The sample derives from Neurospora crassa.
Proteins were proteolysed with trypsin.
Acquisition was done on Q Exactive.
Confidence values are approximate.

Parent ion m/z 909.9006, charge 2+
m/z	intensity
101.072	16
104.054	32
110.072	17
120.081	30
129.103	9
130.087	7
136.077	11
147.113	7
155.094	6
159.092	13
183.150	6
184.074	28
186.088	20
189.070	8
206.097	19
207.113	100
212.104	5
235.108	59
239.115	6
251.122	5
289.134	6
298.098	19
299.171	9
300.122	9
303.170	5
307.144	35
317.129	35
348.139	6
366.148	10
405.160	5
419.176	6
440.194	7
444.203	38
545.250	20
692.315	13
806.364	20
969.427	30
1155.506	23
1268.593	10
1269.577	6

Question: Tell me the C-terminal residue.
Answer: The residue is lysine (K).

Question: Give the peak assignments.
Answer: {"101.072": "Q immonium", "104.054": "M immonium", "110.072": "H immonium", "120.081": "F immonium", "129.103": "y1-H2O", "130.087": "y1-NH3", "136.077": "Y immonium", "147.113": "y1", "159.092": "W immonium", "186.088": "internal GQ", "189.070": "internal MG", "207.113": "a2", "235.108": "b2", "239.115": "internal TH", "289.134": "y2-H2O", "298.098": "internal HC(+57.02)", "299.171": "internal GQL", "307.144": "y2", "317.129": "internal MGQ", "348.139": "b3-H2O", "366.148": "b3", "405.160": "b4-H2O", "444.203": "y3", "545.250": "y4", "692.315": "y5", "806.364": "y6", "969.427": "y7", "1155.506": "y8", "1268.593": "y9"}

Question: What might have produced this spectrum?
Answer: SFMGQLWYNFTHC(+57.02)K (90%)

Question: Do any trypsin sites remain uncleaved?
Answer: There are none.

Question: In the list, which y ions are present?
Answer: y1, y2, y3, y4, y5, y6, y7, y8 and y9.

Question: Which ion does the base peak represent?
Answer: The annotation at m/z 207.113 is a2, which stands for the first 2 residues (SF), charge 1+, minus CO.